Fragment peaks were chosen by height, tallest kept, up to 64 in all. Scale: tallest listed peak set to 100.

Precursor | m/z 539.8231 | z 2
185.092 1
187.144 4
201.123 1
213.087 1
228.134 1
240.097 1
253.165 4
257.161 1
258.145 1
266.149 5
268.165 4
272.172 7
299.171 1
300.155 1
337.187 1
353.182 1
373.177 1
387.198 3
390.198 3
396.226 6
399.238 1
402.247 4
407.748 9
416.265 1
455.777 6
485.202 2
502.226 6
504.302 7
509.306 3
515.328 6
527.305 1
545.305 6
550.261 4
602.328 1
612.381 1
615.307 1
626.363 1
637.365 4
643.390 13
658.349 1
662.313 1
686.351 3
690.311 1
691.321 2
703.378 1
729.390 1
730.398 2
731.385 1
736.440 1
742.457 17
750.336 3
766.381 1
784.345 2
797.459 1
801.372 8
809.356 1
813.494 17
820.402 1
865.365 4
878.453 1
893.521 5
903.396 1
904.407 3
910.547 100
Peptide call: APPAVQLQVR 0.99
Molecular formula: C48H83N15O13
Precursor mass error: +2.0 ppm
Share of listed intensity explained: 66%
Backbone bonds with an ion: 7 of 9
Protein match: Calponin-homology (CH) domain-containing protein (LMXM_14_0100, E9APK4)
Protein's organism: Leishmania mexicana
Peak assignments:
185.092 1 none
187.144 4 none
201.123 1 none
213.087 1 none
228.134 1 int(VQ)
240.097 1 none
253.165 4 none
257.161 1 y2-NH3+
258.145 1 none
266.149 5 b3+
268.165 4 int(PAV)
272.172 7 none
299.171 1 int(AVQ)
300.155 1 none
337.187 1 b4+
353.182 1 none
373.177 1 none
387.198 3 none
390.198 3 none
396.226 6 int(PAVQ)
399.238 1 none
402.247 4 y3+
407.748 9 none
416.265 1 none
455.777 6 y8++
485.202 2 none
502.226 6 none
504.302 7 y9++
509.306 3 int(PAVQL)
515.328 6 y4+
527.305 1 none
545.305 6 none
550.261 4 none
602.328 1 none
612.381 1 none
615.307 1 none
626.363 1 y5-NH3+
637.365 4 int(PAVQLQ)
643.390 13 y5+
658.349 1 none
662.313 1 none
686.351 3 none
690.311 1 none
691.321 2 none
703.378 1 none
729.390 1 none
730.398 2 none
731.385 1 none
736.440 1 none
742.457 17 y6+
750.336 3 none
766.381 1 none
784.345 2 none
797.459 1 none
801.372 8 none
809.356 1 none
813.494 17 y7+
820.402 1 none
865.365 4 none
878.453 1 none
893.521 5 y8-NH3+
903.396 1 none
904.407 3 none
910.547 100 y8+
Looks chimeric with: RDTEIADLREQLR/3 at m/z 538.96, with b4+ 502.226, y4+ 545.305, b5+ 615.307, b6+ 686.351, b7+ 801.372

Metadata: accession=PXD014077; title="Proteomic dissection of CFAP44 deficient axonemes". Sample from Leishmania mexicana MHOM/GT/2001/U1103. Experimental condition: strain: MHOM/GT/2001/U1103 Cas9 T7; material: flagellar skeletons (axonemes) of promastigotes; genotype: parental (Cas9 T7); extract: detergent- and salt-insoluble flagellar skeleton fraction. Protease used: trypsin. Fragment spectra were generated by HCD and measured on Q Exactive.